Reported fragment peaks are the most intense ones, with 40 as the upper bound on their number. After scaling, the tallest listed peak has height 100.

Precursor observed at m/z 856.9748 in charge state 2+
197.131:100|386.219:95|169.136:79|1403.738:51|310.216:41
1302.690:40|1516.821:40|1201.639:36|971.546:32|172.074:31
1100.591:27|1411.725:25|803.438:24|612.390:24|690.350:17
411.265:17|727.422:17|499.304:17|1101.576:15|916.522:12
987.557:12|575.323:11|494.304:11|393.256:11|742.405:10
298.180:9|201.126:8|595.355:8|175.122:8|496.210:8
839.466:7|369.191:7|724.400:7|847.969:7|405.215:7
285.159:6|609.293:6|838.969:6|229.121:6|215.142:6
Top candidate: PVLTTTEIMDLIPNR
Chance of being right: 99%
Mods: none; Molecular formula: C75H129N19O24S; Intensity explained: 78%; Bond coverage: 11 of 14
Assigned peaks:
m/z 175.12: y1+
m/z 386.22: y3+
m/z 499.30: y4+
m/z 612.39: y5+
m/z 727.42: y6+
m/z 971.55: y8+
m/z 1100.59: y9+
m/z 1201.64: y10+
m/z 1302.69: y11+
m/z 1403.74: y12+
m/z 1516.82: y13+
m/z 197.13: b2+
m/z 310.22: b3+
m/z 411.27: b4+
m/z 742.41: b7+
m/z 369.19: y3-NH3+
m/z 393.26: b4-H2O+
m/z 494.30: b5-H2O+
m/z 595.36: b6-H2O+
m/z 724.40: b7-H2O+
m/z 169.14: a2+
m/z 847.97: parent-H2O++
m/z 201.13: internal-DL-CO
m/z 215.14: internal-LT
m/z 229.12: internal-DL

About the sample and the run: Recorded for this sample: material: bacterial cells; medium: meat simulation medium; time: exponential growth phase. Digest: trypsin. Instrument used: Q Exactive HF-X. Fragmentation used: HCD.